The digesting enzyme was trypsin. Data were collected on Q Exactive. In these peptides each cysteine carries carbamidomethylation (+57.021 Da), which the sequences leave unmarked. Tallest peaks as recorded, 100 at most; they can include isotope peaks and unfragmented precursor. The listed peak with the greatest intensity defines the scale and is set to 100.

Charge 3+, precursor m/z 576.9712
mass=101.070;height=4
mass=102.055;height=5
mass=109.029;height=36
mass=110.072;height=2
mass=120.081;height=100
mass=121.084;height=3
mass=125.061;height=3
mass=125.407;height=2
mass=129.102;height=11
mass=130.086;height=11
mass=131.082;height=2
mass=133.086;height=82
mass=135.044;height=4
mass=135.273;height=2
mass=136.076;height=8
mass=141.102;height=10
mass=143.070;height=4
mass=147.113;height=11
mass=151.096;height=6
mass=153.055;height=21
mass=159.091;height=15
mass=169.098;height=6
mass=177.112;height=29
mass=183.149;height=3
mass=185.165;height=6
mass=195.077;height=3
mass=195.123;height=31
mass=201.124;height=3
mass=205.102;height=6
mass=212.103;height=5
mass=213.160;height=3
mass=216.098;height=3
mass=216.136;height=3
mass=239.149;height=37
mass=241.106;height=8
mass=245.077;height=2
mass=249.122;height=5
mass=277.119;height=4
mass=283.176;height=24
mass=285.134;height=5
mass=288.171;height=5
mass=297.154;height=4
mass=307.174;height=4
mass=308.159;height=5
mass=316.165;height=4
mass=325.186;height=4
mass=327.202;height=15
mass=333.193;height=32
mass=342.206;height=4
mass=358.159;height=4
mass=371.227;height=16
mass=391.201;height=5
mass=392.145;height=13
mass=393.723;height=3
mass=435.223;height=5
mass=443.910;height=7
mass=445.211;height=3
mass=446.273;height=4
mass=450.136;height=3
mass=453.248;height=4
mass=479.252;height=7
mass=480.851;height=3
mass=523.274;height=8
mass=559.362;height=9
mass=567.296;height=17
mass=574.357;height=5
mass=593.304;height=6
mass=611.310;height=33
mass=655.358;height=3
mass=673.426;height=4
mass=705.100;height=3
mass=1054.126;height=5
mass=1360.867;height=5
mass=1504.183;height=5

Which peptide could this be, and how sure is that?
NPLQGTPAFEDLLWK
Estimated probability: 99%

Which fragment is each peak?
| m/z | ion |
|---|---|
| 101.07 | immonium Q |
| 102.06 | immonium E |
| 120.08 | immonium F |
| 121.08 | immonium F isotope |
| 129.10 | y1-H2O |
| 130.09 | y1-NH3 |
| 147.11 | y1 |
| 159.09 | immonium W |
| 195.08 | b2-NH3 |
| 212.10 | b2 |
| 307.17 | b3-H2O |
| 308.16 | b3-NH3 |
| 316.17 | y2-NH3 |
| 325.19 | b3 |
| 333.19 | y2 |
| 358.16 | internal EDL |
| 392.15 | internal FED |
| 445.21 | internal PAFE |
| 446.27 | y3 |
| 453.25 | b4 |
| 559.36 | y4 |
| 593.30 | b6-H2O |
| 611.31 | b6 |

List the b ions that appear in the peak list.
b2, b3, b4 and b6.